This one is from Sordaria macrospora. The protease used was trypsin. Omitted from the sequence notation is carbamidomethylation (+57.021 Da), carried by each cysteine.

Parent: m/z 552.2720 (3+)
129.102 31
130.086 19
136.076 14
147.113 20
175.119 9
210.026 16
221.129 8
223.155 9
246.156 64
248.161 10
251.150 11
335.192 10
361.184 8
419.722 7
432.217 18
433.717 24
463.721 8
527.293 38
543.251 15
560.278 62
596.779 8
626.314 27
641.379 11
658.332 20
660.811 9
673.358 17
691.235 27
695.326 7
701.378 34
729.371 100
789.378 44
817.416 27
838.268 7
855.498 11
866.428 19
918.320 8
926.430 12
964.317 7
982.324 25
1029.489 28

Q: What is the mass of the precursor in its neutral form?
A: With 1.00728 as the proton mass, (m/z − 1.00728) × 3 = 1653.794 Da.

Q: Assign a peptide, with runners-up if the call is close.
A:
#1 RAGLEMAHYYQSTK, probability 0.99

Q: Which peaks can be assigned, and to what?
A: {"129.102": "y1-H2O", "130.086": "y1-NH3", "136.076": "imm Y", "147.113": "y1", "248.161": "y2", "335.192": "y3", "433.717": "b8 2+", "463.721": "y7 2+", "527.293": "b5", "596.779": "b10 2+", "626.314": "y5", "658.332": "b6", "660.811": "b11 2+", "695.326": "b12-H2O 2+", "701.378": "a7", "729.371": "b7", "789.378": "y6", "866.428": "b8", "926.430": "y7", "1029.489": "b9"}

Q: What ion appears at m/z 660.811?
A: The peak at m/z 660.811 is assigned to b11 2+, which represents the first 11 residues (RAGLEMAHYYQ), charge 2+.